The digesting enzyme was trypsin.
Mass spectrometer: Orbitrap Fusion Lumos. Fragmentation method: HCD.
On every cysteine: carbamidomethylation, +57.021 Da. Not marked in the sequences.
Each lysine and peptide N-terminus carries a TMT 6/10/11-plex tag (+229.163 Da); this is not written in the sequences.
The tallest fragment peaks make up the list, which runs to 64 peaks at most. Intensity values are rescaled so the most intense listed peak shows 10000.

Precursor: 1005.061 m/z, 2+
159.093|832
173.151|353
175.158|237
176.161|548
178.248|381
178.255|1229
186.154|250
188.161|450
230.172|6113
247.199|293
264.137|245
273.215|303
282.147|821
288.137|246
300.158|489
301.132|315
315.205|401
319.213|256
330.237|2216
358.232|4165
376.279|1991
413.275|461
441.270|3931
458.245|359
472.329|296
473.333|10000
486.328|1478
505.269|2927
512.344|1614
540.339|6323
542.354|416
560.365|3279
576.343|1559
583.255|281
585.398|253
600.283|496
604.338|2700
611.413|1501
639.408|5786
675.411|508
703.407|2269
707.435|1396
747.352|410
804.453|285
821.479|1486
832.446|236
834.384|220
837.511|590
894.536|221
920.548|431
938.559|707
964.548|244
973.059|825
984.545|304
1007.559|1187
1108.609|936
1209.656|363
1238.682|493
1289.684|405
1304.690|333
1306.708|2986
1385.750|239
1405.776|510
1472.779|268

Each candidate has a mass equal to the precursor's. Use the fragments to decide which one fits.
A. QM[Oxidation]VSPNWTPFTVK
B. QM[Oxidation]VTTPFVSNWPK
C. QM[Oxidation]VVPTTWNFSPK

Choose C, QM[Oxidation]VVPTTWNFSPK.

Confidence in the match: firm, 99%
Fragment matches:
159.093 imm W
230.172 cleaved tag
282.147 internal PTT-H2O
288.137 internal TW
300.158 internal PTT
301.132 internal WN
330.237 a1
358.232 b1
376.279 y1
441.270 b2-CH4SO
473.333 y2
505.269 b2
540.339 b3-CH4SO
542.354 y3-H2O
560.365 y3
576.343 a3
600.283 internal PTTWN
604.338 b3
639.408 b4-CH4SO
675.411 a4
703.407 b4
707.435 y4
747.352 internal PTTWNF
804.453 y5-NH3
821.479 y5
837.511 b6-CH4SO
938.559 b7-CH4SO
973.059 precursor-CH4SO^2+
984.545 b7-H2O
1007.559 y6
1108.609 y7
1209.656 y8
1238.682 b9-CH4SO
1289.684 y9-NH3
1306.708 y9
1385.750 b10-CH4SO
1405.776 y10
1472.779 b11-CH4SO